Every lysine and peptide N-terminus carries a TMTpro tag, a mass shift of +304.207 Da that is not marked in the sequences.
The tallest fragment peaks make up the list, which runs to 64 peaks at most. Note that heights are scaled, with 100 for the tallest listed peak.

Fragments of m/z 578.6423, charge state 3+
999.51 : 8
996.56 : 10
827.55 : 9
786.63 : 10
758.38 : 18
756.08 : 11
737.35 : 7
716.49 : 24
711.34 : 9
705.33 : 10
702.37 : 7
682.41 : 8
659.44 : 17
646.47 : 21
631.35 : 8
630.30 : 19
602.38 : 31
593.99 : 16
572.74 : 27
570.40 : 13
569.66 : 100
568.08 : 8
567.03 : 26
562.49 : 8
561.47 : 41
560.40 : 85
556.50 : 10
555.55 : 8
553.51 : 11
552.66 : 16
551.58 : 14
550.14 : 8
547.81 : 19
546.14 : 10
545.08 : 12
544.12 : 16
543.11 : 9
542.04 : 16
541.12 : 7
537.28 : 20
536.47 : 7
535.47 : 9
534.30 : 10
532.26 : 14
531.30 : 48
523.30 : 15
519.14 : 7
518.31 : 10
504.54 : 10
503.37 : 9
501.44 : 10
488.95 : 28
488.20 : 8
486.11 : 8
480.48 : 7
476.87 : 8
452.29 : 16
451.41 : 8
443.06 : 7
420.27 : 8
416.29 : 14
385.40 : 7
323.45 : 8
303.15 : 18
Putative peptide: NVQSNEQVDIQR
Confidence: 99%
Modifications: only the fixed ones; Molecular formula: C65[13C]7H121N21[15N]2O26; Monoisotopic mass: 1732.9029 Da; Explained intensity: 28%; Taxon: Drosophila melanogaster; Observed mass: 1732.905 Da
What each peak is: y2 (303.15), y3 (416.29), b6(2+) (488.95), y8(2+) (501.44), b2 (518.31), y4 (531.30), y4+i (532.26), prec-H2O(3+) (572.74), b8(2+) (602.38), y5 (630.30), y5+i (631.35), b3 (646.47), b10(2+) (716.49), y6 (758.38)

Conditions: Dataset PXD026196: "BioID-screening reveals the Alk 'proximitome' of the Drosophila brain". The biological source of the sample is Drosophila melanogaster. Sample conditions: material: larval brain; extract: streptavidin pull-down of biotinylated proteins. Digestion was done with trypsin. Fragmentation by CID; spectra measured on Orbitrap Fusion Lumos. The fragment scans are low resolution (about ±0.5 m/z).